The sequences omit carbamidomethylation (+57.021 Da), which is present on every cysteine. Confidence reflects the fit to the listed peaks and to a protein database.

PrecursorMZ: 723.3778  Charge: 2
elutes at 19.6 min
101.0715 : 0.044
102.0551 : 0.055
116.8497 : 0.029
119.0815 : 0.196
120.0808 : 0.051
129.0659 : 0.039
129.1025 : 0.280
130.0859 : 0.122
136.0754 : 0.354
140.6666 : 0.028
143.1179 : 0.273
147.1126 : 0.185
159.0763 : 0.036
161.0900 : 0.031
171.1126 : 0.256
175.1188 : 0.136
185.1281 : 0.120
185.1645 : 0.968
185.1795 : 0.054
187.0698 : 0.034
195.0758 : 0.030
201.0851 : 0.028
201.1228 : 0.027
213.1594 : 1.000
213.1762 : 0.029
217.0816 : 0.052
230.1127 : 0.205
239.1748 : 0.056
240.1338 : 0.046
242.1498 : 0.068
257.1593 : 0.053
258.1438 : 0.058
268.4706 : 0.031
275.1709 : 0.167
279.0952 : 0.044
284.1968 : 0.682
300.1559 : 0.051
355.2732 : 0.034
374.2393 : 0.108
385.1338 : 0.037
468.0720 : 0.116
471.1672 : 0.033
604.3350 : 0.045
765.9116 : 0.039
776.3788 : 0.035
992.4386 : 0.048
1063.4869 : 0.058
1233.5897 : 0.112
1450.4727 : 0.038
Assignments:
mz,ion
213.1594,b2
185.1645,a2
284.1968,b3
129.1025,y1-H2O
143.1179,AV-CO internal
171.1126,AV internal
147.1126,y1
275.1709,y2
130.0859,y1-NH3
185.1281,IA internal
1233.5897,y12
374.2393,y3
242.1498,AVA internal
1063.4869,y10
258.1438,y2-NH3
102.0551,immonium E
257.1593,y2-H2O
217.0816,SE internal
604.3350,y5
101.0715,immonium Q
159.0763,AS internal
776.3788,y7
187.0698,EG internal
Best hit: VIAVASEGDTEVQK [very high, 99%]
Modified residues: none
Chemical formula: C61H104N16O24
Calculated monoisotopic mass: 1444.7409 Da
Mass error: +0.1 ppm
Cleavages seen: 8 of 13
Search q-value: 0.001
Source protein: Glutamine--fructose-6-phosphate aminotransferase [isomerizing] (glmS, A0A511R3T5)
Protein positions: 539-552
Order taken from the database: V1-I2, A5-E7, G8-D9, T10-E11

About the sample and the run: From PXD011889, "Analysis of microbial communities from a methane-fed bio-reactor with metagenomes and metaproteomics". The sample: organism: bioreactor microbial community (Methylocystis, Pseudoxanthomonas, Meiothermus); treatment: methane with selenate as electron acceptor. Proteins were digested with trypsin. Peptides were fragmented with HCD and the spectra were recorded on Q Exactive Plus.